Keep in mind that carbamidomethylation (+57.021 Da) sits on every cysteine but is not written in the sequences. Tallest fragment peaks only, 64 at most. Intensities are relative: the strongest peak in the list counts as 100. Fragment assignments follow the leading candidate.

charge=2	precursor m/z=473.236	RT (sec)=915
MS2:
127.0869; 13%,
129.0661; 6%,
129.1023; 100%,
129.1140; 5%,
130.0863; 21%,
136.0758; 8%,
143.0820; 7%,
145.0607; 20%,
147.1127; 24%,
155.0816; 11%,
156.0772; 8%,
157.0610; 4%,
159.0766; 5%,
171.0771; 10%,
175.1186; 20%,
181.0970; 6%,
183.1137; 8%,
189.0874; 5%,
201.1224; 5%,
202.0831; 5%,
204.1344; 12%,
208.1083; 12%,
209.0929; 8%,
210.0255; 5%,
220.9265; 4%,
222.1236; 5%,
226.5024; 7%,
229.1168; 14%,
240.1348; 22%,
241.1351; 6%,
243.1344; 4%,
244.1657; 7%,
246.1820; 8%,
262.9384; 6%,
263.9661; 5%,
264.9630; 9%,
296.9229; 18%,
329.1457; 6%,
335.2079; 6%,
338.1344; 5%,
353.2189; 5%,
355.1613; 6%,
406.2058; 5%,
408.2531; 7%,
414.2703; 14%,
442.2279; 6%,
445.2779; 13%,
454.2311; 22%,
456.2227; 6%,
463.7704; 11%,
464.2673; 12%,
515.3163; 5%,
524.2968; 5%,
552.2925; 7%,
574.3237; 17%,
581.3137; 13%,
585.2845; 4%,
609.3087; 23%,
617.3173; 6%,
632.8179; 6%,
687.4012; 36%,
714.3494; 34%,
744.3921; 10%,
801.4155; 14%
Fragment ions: {"y1-H2O": 129.1023, "y1-NH3": 130.0863, "b2": 145.0607, "y1": 147.1127, "b3": 202.0831, "y2": 204.1344, "y4": 414.2703, "y5": 515.3163, "y8": 744.3921, "y9": 801.4155}
Candidate sequences: {"SGGGGDTPLGK": 0.99}
PTMs: none
Chemical formula: C38H64N12O16
Calculated monoisotopic mass: 944.4563 Da
Explained intensity: 30%
Backbone bonds with an ion: 6 of 10
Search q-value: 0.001
Protein: Cytochrome b-c1 complex subunit 8 (QCR8, A0ABP0DB53)
Residues the ladder does not order: S1-G2, G4-D6, P8-L9

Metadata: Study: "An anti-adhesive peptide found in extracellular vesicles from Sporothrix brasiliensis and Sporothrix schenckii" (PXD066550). The analysed material came from Sporothrix sp. The sample was digested using trypsin. Instrument = Orbitrap Exploris 480; fragmentation = HCD.